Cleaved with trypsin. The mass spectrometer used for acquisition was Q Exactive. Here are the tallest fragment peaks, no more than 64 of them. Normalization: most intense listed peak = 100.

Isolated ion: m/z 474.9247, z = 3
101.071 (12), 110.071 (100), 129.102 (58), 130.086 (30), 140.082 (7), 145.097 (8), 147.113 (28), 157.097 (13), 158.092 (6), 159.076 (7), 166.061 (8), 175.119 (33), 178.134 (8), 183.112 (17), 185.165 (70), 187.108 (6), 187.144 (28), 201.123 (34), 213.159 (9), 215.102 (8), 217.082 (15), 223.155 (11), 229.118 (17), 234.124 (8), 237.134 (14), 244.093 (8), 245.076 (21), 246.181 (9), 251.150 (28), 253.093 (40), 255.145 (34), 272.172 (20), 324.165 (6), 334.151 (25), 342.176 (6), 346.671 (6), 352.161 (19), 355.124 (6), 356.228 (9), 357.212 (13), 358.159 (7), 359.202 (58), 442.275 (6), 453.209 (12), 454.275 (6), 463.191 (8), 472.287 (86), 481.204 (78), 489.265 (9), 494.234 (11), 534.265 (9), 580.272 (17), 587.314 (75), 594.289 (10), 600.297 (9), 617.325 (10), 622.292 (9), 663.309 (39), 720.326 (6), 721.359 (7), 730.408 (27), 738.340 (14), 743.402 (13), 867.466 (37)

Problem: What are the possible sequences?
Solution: VLDEVHLQDQVK, probability 99%

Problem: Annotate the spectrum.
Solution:
imm. Q: 101.07
imm. H: 110.07
y1-H2O: 129.10
y1-NH3: 130.09
y1: 147.11
a2: 185.17
b2: 213.16
y2: 246.18
y3-H2O: 356.23
y3-NH3: 357.21
internal-LDE: 358.16
y4: 489.27
internal-HLQD: 494.23
y5-NH3: 600.30
y5: 617.33
y6: 730.41
y7: 867.47
Probable co-eluting peptide: HDVEVTGVDISPR, charge 3, m/z 475.24; its peaks: y1 175.12, b2 253.09, y2 272.17, b3 352.16, y3 359.20, y4 472.29, b4 481.20, b5 580.27, y5 587.31, b7 738.34, y7 743.40